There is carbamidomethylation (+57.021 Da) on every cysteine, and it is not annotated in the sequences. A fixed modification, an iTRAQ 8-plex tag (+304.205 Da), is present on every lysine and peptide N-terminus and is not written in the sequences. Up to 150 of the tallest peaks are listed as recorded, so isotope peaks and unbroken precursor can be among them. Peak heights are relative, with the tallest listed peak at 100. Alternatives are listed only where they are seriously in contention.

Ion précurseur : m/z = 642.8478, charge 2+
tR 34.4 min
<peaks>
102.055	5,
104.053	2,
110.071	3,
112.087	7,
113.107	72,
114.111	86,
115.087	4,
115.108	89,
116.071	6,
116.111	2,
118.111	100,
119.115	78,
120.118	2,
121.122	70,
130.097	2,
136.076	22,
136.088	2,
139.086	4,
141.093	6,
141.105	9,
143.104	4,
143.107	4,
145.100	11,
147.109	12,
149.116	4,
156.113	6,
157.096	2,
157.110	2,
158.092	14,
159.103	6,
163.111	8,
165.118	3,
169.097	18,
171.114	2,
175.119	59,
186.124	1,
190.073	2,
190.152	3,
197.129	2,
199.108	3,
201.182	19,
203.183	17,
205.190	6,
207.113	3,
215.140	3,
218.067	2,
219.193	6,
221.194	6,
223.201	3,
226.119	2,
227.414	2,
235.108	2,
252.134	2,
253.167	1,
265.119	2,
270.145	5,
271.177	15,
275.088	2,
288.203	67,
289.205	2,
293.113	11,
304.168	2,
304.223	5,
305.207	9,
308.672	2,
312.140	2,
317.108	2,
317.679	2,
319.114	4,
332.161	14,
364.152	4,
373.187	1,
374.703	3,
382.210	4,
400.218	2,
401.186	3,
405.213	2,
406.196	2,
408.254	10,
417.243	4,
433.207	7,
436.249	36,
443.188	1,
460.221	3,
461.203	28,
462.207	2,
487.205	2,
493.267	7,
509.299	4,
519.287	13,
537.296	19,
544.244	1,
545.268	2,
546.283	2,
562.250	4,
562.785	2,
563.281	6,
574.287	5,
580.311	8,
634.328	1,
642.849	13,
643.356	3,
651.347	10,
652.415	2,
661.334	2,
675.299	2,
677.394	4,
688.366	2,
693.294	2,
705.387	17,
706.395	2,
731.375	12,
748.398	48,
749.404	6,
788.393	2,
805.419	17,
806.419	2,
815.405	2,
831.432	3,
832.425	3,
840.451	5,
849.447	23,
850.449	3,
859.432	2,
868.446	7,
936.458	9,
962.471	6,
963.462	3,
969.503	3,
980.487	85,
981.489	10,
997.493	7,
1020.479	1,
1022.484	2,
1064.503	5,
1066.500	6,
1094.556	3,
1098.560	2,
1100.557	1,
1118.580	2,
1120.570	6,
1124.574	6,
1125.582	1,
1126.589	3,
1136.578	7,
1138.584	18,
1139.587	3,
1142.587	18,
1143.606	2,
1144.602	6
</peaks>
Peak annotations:
ion	m/z
imm(E)	102.055
imm(M)	104.053
imm(R-17)	112.087
reporter	113.107
reporter	114.111
reporter	115.108
reporter	116.111
reporter	118.111
reporter	119.115
reporter	120.118
reporter	121.122
imm(Y)	136.076
y1-18	157.110
y1-17	158.092
int PA	169.097
int TP-28	171.114
y1	175.119
int TP	199.108
int AY-28	207.113
int AY	235.108
int TPA-18	252.134
int YE-28	265.119
int TPA	270.145
y2-17	271.177
y2	288.203
y2 M+1	289.205
int YE	293.113
int PAY	332.161
int AYE	364.152
y6(2+)	374.703
y3-17	400.218
int YEI	406.196
a1	408.254
y3	417.243
int TPAY	433.207
b1	436.249
int PAYE	461.203
int PAYE M+1	462.207
a2	509.299
b2-18	519.287
b2	537.296
y4-17	563.281
int PAYEI	574.287
y4	580.311
prec-17(2+)	634.328
prec(2+)	642.849
prec(2+) M+1	643.356
y5	651.347
a4	677.394
b4	705.387
b4 M+1	706.395
y6-17	731.375
y6	748.398
y6 M+1	749.404
y7-18	831.432
y7-17	832.425
y7	849.447
y7 M+1	850.449
b5	868.446
a6	969.503
b6	997.493
Possible identities:
1. MTPAYEIR, very high
Intensity explained: 69% | Measured neutral mass: 1283.681 Da

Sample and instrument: Origin (species): Capra hircus. Experimental condition: strain: Anhui white goat; material: ovary; itraq mix: prepubertal and pubertal ovaries. Digested with trypsin. Spectrometer: Q Exactive HF.